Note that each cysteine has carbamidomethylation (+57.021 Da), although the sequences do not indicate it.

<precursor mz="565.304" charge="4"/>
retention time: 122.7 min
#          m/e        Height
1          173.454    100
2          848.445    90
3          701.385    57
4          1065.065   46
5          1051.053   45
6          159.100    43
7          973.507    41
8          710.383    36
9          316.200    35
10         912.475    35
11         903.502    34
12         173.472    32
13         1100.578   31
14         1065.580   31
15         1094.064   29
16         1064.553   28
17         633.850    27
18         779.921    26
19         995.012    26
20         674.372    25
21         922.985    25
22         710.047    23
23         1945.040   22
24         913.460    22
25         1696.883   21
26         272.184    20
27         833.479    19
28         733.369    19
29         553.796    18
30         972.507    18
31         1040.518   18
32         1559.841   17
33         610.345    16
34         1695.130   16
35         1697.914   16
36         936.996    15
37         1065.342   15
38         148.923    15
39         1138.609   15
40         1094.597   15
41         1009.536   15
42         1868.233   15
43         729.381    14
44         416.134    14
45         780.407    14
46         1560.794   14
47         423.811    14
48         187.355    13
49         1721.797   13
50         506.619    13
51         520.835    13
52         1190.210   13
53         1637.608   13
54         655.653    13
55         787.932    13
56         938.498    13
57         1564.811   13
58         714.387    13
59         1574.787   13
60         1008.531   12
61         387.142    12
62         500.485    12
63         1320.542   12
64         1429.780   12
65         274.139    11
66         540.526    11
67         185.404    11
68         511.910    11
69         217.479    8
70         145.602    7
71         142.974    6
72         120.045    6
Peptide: GGLATFHGPGQLLCHPVLDLR 0.99
Modifications: only the fixed ones; Chemical formula: C101H160N30O27S; Intensity explained: 39%; Bond coverage: 12 of 20; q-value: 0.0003; From protein: Octanoyl-[acyl-carrier-protein]:protein N-octanoyltransferase LIPT2, mitochondrial (Lipt2, Q9D009); Residues: 86-106; Measured neutral mass: 2257.187 Da; Stretches of unproven order: L3-A4, T5-F6, G8-G10, H15-L18
Assignments: z15^2 at 848.445, c7 at 701.385, c20^2 at 1051.053, z1 at 159.100, z19^3 M+1 at 710.383, c4 at 316.200, c10 at 912.475, z19^2 at 1064.553, c13^2 at 633.850, z14^2 at 779.921, z11^2 at 674.372, z19^3 at 710.047, z2 at 272.184, z7 at 833.479, z9^2 at 553.796, z17^2 at 972.507, c11 at 1040.518, z14+H at 1559.841, z10^2 at 610.345, c18^2 at 936.996

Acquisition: The biological material was derived from Mus musculus. Recorded for this sample: run type: fraction series; strain: C57BL/6; material: cerebellum; extract: synaptosome fraction; treatment: DSSO cross-linking; fraction: SCX fraction 18. The proteins were cleaved with trypsin. Tandem mass spectra were obtained on LTQ Orbitrap Elite by means of ETD fragmentation.